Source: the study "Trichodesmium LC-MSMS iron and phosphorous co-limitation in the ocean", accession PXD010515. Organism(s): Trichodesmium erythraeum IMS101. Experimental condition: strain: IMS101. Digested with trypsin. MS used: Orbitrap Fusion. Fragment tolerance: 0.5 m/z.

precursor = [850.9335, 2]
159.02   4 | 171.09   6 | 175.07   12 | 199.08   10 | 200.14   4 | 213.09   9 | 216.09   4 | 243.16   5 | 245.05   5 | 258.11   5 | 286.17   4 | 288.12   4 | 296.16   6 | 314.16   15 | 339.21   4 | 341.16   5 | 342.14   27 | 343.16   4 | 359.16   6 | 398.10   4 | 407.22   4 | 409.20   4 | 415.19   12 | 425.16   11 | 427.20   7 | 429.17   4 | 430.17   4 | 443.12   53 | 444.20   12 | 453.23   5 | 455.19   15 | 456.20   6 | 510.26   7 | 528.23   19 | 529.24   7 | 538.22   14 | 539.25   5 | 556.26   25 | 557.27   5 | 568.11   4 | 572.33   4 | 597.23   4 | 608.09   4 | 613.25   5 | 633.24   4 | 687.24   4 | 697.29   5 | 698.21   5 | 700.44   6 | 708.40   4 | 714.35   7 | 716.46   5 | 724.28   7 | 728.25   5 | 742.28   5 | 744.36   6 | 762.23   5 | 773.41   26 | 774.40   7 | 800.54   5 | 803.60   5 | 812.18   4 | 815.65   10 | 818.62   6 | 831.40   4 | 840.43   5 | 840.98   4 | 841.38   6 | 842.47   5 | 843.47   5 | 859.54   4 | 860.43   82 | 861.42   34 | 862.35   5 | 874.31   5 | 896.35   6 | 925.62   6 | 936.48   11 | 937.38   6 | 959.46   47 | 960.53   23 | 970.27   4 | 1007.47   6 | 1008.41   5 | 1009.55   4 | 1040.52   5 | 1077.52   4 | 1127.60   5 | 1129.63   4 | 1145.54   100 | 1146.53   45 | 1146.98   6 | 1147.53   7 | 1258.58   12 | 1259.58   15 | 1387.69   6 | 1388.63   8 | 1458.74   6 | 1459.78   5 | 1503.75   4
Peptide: TPDEIWVSGGSGNLLR 0.99
Mods: none
Precursor error: -0.3 ppm
Bond coverage: 11 of 15
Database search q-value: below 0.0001
Protein: Photosystem II assembly protein Ycf48 (ycf48, Q10YT1)
Protein's organism: Trichodesmium erythraeum
Order not fixed by the main ion series: T1-P2, G10-S11, G12-L14
Labelled peaks:
175.07	y1
288.12	y2
572.33	y5
716.46	y7
773.41	y8
860.43	y9
959.46	y10
1145.54	y11
1258.58	y12
1387.69	y13
199.08	b2
314.16	b3
443.12	b4
556.26	b5
742.28	b6
841.38	b7
1127.60	y11-H2O
296.16	b3-H2O
425.16	b4-H2O
538.22	b5-H2O
724.28	b6-H2O
171.09	a2
286.17	a3
415.19	a4
528.23	a5
714.35	a6
159.02	immonium W
444.20	b4 M+1
557.27	b5 M+1
774.40	y8 M+1
861.42	y9 M+1
960.53	y10 M+1
1146.53	y11 M+1